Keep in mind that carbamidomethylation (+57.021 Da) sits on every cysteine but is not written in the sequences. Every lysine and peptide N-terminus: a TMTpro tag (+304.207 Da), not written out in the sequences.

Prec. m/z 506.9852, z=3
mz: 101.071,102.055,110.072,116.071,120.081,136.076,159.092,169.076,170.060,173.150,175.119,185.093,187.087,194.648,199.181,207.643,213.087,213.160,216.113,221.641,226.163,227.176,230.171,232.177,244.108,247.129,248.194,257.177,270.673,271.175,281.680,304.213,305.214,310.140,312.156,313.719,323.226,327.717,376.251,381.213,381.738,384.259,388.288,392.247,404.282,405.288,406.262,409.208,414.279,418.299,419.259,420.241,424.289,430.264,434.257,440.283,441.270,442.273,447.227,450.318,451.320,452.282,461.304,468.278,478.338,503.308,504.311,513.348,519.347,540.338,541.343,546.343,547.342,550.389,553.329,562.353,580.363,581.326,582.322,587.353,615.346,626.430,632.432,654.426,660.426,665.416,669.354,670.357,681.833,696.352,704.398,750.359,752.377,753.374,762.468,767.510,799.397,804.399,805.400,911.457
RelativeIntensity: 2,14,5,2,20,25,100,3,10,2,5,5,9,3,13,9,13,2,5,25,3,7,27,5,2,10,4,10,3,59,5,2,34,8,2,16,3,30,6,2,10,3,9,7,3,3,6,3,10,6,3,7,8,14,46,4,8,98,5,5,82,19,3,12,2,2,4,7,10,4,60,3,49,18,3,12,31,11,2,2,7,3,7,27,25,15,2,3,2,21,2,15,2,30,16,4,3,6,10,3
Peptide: ELLPPDVK 99%
Modifications: only the fixed ones
Formula: C58[13C]14H121N11[15N]4O19
Precursor mass error: +1.5 ppm
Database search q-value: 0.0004
Precursor neutral mass: 1517.934 Da
Order not shown by the fragments: none
Peak annotations: 451.320 [y1] | 226.163 [y1^2] | 550.389 [y2] | 665.416 [y3] | 762.468 [y4] | 381.738 [y4^2] | 430.264 [y5^2] | 434.257 [b1] | 547.342 [b2] | 660.426 [b3] | 406.262 [a1] | 519.347 [a2] | 632.432 [a3] | 310.140 [int. PPD] | 312.156 [int. PDV] | 409.208 [int. PPDV] | 102.055 [imm E] | 305.214 [intact tag]

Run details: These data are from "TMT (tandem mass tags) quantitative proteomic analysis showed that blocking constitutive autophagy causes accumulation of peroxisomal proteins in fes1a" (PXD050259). Biological source: Arabidopsis thaliana. Sample details: material: seedlings; medium: MS solid medium. Digest: trypsin. Instrument used: Q Exactive HF. Fragmentation used: HCD.